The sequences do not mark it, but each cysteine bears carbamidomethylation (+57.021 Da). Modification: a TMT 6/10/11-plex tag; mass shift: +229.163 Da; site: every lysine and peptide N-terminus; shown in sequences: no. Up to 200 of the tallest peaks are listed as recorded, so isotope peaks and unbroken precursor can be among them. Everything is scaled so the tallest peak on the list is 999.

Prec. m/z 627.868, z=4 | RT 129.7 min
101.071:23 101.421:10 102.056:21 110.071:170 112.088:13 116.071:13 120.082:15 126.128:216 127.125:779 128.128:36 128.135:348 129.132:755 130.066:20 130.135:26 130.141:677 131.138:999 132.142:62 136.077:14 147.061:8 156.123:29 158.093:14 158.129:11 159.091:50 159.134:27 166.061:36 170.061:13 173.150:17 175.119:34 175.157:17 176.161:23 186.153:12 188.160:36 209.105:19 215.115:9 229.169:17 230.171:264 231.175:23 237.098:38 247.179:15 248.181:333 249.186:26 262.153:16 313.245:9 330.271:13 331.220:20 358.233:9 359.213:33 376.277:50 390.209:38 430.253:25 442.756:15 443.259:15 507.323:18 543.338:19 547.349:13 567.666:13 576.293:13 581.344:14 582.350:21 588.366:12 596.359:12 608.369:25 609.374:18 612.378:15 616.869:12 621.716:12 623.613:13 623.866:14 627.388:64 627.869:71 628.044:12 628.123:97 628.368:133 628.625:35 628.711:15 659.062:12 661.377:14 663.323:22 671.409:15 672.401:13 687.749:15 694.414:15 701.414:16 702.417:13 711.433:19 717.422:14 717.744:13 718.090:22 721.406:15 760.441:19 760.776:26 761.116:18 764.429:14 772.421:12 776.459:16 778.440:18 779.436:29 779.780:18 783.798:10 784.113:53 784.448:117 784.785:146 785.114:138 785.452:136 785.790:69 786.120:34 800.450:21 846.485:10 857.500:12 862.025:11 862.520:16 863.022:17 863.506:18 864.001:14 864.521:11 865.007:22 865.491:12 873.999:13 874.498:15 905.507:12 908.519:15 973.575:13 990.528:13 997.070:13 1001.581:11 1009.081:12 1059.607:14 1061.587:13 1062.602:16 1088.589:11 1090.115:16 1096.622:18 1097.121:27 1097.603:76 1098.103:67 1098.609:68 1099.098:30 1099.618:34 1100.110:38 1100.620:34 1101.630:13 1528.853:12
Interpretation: EALQEKEEQKTMK
Match confidence: high, 90%
Molecular formula: C98[13C]16H194N22[15N]4O33S | Intensity explained: 59% | Bond coverage: 10 of 12 | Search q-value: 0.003 | Source protein: Splicing factor 3B subunit 2 (Sf3b2, Q3UJB0) | Order not fixed by the main ion series: K6-E8
Fragment ions: 101.071 imm(Q), 102.056 imm(E), 126.128 reporter, 127.125 reporter, 128.128 reporter, 128.135 reporter, 129.132 reporter, 130.135 reporter, 130.141 reporter, 131.138 reporter, 132.142 reporter isotope, 230.171 whole tag, 231.175 whole tag isotope, 331.220 a1, 359.213 b1, 376.277 y1, 430.253 b2, 507.323 y2, 543.338 b3, 547.349 y5^2+, 608.369 y3, 609.374 y3 isotope, 623.613 p-NH3^4+, 623.866 p-NH3^4+ isotope, 627.869 p^4+, 628.123 p^4+ isotope, 671.409 b4, 717.422 y12^3+, 772.421 b9^2+, 800.450 b5, 1001.581 b11^2+

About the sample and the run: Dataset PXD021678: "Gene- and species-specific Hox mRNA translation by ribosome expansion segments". The sample is from Mus musculus. Sample conditions: strain: C3H/10T1/2; material: cell lysate; extract: 4xS1m aptamer RNA pulldown, RNase A eluate. Protein digestion was performed with trypsin. Measured on LTQ Orbitrap Elite (HCD).